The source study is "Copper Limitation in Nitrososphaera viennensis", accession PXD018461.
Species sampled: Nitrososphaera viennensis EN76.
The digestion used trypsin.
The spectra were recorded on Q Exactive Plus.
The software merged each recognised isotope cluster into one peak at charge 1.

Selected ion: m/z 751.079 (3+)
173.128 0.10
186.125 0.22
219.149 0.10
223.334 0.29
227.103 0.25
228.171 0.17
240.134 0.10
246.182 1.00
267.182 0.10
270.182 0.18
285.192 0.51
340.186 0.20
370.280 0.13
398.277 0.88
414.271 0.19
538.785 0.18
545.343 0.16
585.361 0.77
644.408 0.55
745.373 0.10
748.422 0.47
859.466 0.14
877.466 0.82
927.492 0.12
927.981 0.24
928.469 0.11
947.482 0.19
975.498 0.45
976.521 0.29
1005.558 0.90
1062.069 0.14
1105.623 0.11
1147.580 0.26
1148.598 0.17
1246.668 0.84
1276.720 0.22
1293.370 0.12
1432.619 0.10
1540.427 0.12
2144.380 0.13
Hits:
#1 KGVIFVDTDTAVKEYPEIVK: 0.99
Modifications: none
Chemical formula: C104H167N23O32
Monoisotopic mass: 2250.2148 Da
Matched intensity: 80%
Backbone bonds with an ion: 14 of 19
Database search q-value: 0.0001
Protein match: FeS cluster assembly protein SufB (sufB, A0A060HPK8)
Location: 140-159
Taxon: Nitrososphaera viennensis
Neutral mass: 2250.215 Da
Identified fragments:
| m/z | ion |
|---|---|
| 246.18 | y(2) |
| 1005.56 | y(8) |
| 398.28 | b(4) |
| 1246.67 | b(12) |
| 877.47 | y(7) |
| 585.36 | y(5) |
| 644.41 | b(6) |
| 285.19 | b(3) |
| 748.42 | y(6) |
| 975.50 | b(9) |
| 1147.58 | b(11) |
| 227.10 | internal-PE |
| 1276.72 | y(11) |
| 186.13 | b(2) |
| 340.19 | internal-PEI |
| 270.18 | internal-GVI |
| 538.79 | b(10)++ |
| 228.17 | y(2)-H2O |
| 545.34 | b(5) |
| 859.47 | y(7)-H2O |
| 1062.07 | y(19)++ |
| 370.28 | a(4) |
| 927.49 | y(16)++ |
| 267.18 | b(3)-H2O |